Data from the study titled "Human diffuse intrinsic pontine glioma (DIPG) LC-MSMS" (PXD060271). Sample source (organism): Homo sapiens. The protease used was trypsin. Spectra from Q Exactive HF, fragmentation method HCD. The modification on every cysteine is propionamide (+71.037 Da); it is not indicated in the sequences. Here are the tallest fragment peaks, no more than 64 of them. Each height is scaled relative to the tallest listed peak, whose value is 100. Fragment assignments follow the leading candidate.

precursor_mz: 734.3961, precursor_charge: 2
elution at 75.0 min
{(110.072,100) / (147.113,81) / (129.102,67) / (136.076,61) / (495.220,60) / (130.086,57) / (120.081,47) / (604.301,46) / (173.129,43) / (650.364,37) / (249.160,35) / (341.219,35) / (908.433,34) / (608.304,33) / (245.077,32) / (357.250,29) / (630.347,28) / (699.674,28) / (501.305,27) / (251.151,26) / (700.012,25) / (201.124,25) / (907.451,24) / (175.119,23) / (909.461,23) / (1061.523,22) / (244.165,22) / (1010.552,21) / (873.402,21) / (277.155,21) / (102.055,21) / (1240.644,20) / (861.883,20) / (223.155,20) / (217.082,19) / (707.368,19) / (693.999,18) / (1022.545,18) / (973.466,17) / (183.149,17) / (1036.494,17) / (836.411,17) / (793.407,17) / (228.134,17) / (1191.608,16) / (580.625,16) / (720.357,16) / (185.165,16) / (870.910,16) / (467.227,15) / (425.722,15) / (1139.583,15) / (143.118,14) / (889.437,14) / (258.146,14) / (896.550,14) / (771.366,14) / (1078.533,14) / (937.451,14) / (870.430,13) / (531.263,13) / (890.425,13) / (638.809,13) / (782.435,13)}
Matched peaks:
| m/z | ion |
|---|---|
| 147.113 | y1 +K |
| 771.366 | y6 |
| 908.433 | y7 +H |
| 1078.533 | y9 +AV |
| 1191.608 | y10 +L |
| 277.155 | b2 +YI |
| 129.102 | y1-H2O |
| 130.086 | y1-NH3 |
| 258.146 | y2-NH3 |
| 249.160 | a2 |
| 110.072 | imm(H) |
| 120.081 | imm(F) |
| 136.076 | imm(Y) |
Putative peptide: YILAVHSDFFQK
Chance of being right: 0.90
Formula: C71H102N16O18
Monoisotopic mass: 1466.7558 Da
Mass error: +14.9 ppm
Bonds covered: 5 of 11
Source protein: Inhibitor of Bruton tyrosine kinase (IBTK, Q9P2D0)
Organism: Homo sapiens